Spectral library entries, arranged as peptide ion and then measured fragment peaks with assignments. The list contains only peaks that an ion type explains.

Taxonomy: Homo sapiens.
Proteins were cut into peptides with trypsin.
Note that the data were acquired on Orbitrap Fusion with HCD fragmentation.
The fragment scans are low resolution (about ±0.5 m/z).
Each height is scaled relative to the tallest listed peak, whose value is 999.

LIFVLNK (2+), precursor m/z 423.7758
120.2 143 imm. F
129.2 375 y_1-H2O
147.2 210 y_1
199.2 999 a_2
227.2 287 b_2
243.2 120 y_2-H2O
244.2 248 y_2-NH3
261.2 474 y_2
357.2 86 y_3-NH3 or b_3-NH3
374.3 261 y_3 or b_3
620.4 432 y_5
733.5 113 y_6
Match probability: 0.99